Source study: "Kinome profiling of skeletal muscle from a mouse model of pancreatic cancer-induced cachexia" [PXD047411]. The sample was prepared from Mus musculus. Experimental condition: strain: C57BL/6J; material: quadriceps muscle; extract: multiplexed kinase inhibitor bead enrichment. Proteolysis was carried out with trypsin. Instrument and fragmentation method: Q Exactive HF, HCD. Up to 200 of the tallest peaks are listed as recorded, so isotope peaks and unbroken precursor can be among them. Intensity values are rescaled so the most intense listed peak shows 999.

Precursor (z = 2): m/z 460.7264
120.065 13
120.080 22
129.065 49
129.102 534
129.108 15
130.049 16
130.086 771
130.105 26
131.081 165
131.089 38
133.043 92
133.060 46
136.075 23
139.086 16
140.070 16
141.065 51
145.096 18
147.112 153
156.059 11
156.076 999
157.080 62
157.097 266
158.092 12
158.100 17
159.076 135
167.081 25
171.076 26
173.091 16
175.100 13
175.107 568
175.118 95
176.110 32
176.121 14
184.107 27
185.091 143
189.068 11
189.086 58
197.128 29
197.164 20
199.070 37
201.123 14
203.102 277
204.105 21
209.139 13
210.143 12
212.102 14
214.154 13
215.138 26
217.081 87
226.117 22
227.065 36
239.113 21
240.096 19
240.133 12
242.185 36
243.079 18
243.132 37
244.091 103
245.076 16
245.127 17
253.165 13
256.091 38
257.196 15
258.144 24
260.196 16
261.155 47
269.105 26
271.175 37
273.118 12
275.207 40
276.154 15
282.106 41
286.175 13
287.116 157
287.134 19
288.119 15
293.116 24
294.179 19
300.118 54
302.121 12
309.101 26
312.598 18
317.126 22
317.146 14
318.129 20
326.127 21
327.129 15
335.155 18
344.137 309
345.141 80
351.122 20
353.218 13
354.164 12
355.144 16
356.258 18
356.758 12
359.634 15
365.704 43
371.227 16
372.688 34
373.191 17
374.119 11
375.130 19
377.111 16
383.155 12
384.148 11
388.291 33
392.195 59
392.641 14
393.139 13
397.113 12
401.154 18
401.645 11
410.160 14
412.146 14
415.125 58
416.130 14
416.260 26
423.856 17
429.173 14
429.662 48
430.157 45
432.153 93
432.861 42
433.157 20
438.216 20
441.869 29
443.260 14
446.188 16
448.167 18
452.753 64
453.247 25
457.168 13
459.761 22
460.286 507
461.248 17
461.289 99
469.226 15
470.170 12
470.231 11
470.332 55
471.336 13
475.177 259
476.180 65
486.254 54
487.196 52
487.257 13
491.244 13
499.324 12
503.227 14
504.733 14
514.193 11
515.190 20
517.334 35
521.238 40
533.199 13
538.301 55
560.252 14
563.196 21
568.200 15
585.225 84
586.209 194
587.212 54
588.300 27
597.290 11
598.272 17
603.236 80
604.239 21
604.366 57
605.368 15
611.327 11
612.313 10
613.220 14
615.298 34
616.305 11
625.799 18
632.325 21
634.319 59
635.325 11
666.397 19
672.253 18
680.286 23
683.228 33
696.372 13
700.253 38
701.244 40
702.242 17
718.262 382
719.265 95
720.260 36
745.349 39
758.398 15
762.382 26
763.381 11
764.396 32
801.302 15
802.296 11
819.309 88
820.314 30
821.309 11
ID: SAQIEMNK [confident]
PTMs: none | Chemical formula: C37H65N11O14S | Calculated monoisotopic mass: 919.4433 Da | Error: -5.5 ppm | Intensity explained: 20% | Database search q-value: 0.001 | Neutral mass: 919.438 Da
Ion assignments: 129.102 y1-H2O; 130.086 y1-NH3; 131.081 a2; 131.089 y1-NH3 13C; 141.065 b2-H2O; 147.112 y1; 159.076 b2; 261.155 y2; 287.134 b3; 372.688 y6-H2O++; 373.191 y6-H2O++ 13C; 392.195 y3; 503.227 y4-H2O; 521.238 y4; 634.319 y5; 635.325 y5 13C; 745.349 y6-NH3; 762.382 y6; 763.381 y6 13C